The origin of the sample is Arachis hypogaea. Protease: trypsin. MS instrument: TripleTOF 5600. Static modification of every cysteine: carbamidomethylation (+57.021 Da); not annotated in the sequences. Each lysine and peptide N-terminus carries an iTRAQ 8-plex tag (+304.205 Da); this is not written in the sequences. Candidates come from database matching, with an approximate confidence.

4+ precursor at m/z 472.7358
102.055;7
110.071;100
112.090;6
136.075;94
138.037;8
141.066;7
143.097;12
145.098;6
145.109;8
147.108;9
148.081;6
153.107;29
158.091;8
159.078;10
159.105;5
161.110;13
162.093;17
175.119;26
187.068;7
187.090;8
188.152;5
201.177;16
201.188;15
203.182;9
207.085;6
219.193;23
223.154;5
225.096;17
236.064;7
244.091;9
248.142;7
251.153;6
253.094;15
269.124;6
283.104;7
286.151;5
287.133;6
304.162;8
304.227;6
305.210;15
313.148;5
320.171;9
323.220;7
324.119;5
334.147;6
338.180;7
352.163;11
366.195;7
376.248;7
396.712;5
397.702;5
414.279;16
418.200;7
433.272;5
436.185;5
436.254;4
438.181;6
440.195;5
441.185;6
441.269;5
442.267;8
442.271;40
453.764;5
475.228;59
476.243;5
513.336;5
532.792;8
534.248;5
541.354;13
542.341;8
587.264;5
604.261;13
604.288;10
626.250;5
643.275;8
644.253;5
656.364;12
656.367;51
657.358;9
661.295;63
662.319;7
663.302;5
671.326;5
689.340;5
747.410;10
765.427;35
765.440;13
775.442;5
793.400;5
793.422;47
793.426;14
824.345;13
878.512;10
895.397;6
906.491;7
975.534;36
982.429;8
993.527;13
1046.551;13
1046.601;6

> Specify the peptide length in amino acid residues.
The peptide is 14 residues long.

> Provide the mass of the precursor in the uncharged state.
1886.914 Da, the result of (m/z minus 1.00728) times 4.

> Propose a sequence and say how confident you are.
HVDHISAYGEGNER (0.99)

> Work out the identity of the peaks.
[(110.071, "H immonium"), (136.075, "Y immonium"), (661.295, "y6"), (475.228, "y4"), (656.367, "b3"), (442.271, "b1"), (975.534, "b6-H2O"), (765.427, "a4"), (175.119, "y1"), (225.096, "int DH-CO"), (414.279, "a1"), (253.094, "int DH"), (793.426, "b4"), (604.261, "y5"), (993.527, "b6"), (1046.551, "b7-H2O"), (824.345, "y7"), (352.163, "int VDH"), (159.078, "int SA"), (320.171, "int HIS-H2O"), (244.091, "int NE"), (158.091, "y1-NH3"), (532.792, "b7++"), (982.429, "y9"), (304.162, "y2"), (643.275, "y6-H2O"), (102.055, "E immonium"), (141.066, "int SA-H2O"), (418.200, "y3"), (338.180, "int HIS"), (287.133, "y2-NH3"), (251.153, "int HI"), (895.397, "y8"), (223.154, "int HI-CO"), (513.336, "a2"), (644.253, "y6-NH3"), (286.151, "y2-H2O"), (453.764, "b5++")]

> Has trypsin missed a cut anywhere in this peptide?
No missed sites.

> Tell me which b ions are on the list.
b1, b3, b4, b5, b6 and b7.

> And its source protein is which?
Glutamine synthetase (Ahy_A04g021317, A0A445DJX1), residues 337 to 350; number of other genes with the same peptide: 1.

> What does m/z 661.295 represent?
m/z 661.295: y6, the last 6 residues (GEGNER), charge 1+.